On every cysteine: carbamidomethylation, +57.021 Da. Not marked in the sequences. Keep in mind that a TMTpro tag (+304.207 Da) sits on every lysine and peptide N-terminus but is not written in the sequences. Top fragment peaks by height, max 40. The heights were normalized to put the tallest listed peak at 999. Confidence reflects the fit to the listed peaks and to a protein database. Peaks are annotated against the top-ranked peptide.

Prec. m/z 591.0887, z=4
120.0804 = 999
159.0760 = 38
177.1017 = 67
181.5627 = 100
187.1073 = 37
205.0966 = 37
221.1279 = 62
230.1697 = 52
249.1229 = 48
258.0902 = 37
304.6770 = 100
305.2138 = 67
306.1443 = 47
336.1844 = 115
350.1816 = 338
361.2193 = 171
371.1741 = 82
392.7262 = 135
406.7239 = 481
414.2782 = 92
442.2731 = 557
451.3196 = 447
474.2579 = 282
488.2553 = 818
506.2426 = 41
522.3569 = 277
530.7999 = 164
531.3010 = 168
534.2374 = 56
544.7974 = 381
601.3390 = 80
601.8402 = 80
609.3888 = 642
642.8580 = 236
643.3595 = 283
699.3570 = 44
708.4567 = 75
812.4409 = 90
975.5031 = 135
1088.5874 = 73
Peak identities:
m/z 120.08: immonium F
m/z 159.08: internal SA
m/z 177.10: internal FG-CO
m/z 187.11: internal VS
m/z 205.10: internal FG
m/z 221.13: internal TF-CO
m/z 249.12: internal TF
m/z 258.09: internal PC
m/z 305.21: cleaved tag
m/z 306.14: internal TFG
m/z 350.18: b3(2+)
m/z 371.17: internal PCL
m/z 406.72: b4(2+)
m/z 414.28: a1
m/z 442.27: b1
m/z 451.32: y1
m/z 488.26: b5(2+)
m/z 522.36: y2
m/z 534.24: internal PCLY
m/z 544.80: b6(2+)
m/z 601.34: b7(2+)
m/z 601.84: b7(2+) M+1
m/z 609.39: y3
m/z 642.86: b8-H2O(2+)
m/z 643.36: b8-H2O(2+) M+1
m/z 699.36: b3
m/z 708.46: y4
m/z 812.44: b4
m/z 975.50: b5
m/z 1088.59: b6
Suggested sequence: HPCLYILTFGFVSAK
Reliability: secure, 99%
Share of listed intensity explained: 83%
Bonds covered: 10 of 14
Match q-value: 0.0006
Protein: Choline/ethanolaminephosphotransferase 1 (CEPT1, Q9Y6K0)
Protein positions: 315-329
Species: Homo sapiens
Precursor neutral mass: 2360.326 Da
Order not fixed by the main ion series: P2-C3, T8-F11

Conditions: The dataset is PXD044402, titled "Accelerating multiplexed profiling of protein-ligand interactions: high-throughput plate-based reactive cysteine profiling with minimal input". The sample comes from Homo sapiens. The study develops a plate-based, low-input, 18-plex TMT reactive cysteine profiling platform and uses it to screen electrophile libraries and covalent drugs for cysteine engagement in native human cell proteomes. Compound-treated lysates are labelled with a desthiobiotin iodoacetamide probe, multiplexed with TMT, enriched on streptavidin and analysed by LC-MS/MS. Experimental condition: strain: HEK293T; material: cell lysate; extract: DBIA-labelled cysteine peptides, streptavidin enrichment. The digest was prepared with trypsin. The instrument was Orbitrap Eclipse, and the fragmentation method was HCD.